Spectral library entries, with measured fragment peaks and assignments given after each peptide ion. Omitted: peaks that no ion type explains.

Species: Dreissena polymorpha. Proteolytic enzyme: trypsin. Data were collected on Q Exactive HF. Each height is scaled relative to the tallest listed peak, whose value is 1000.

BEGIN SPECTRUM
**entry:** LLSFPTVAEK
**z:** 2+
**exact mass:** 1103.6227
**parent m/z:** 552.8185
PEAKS
'84.045': 33 imm. E-18 / '84.081': 121 imm. K-17 / '86.097': 1000 imm. L/I /
'102.055': 21 imm. E / '120.081': 138 imm. F / '129.102': 208 y1-18 /
'130.087': 62 y1-17 / '147.113': 94 y1 / '173.129': 25 internal LS-28 /
'199.180': 448 a2 / '201.125': 27 internal LS / '227.175': 127 b2 /
'280.166': 25 internal PTV-18 / '296.197': 38 b3-18 / '298.178': 35 internal PTV /
'314.206': 26 b3 / '347.193': 67 y3 / '369.212': 71 internal PTVA /
'446.263': 32 y4 / '644.360': 240 y6 / '791.431': 25 y7 /
'878.461': 183 y8
END SPECTRUM
Assignment confidence: 99%

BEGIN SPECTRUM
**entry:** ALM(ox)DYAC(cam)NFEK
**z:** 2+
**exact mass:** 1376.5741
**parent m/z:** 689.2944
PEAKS
'102.055': 250 imm. E / '120.081': 390 imm. F / '129.102': 779 y1-18 /
'130.086': 314 y1-17 / '133.043': 132 imm. C(cam) / '136.076': 587 imm. Y /
'147.113': 425 y1 / '157.133': 1000 a2 / '185.128': 405 b2 /
'258.143': 159 y2-18 / '268.165': 52 b3-64 / '276.156': 53 y2 /
'332.162': 110 b3 / '346.115': 94 internal AC(cam)N / '422.150': 54 internal C(cam)NF /
'423.223': 154 y3 / '426.131': 151 internal M(ox)DY / '537.273': 430 y4 /
'697.295': 358 y5 / '768.332': 484 y6 / '931.398': 321 y7 /
'1046.419': 383 y8 / '1129.459': 192 y9-64 / '1193.463': 58 y9
END SPECTRUM
Assignment confidence: 99%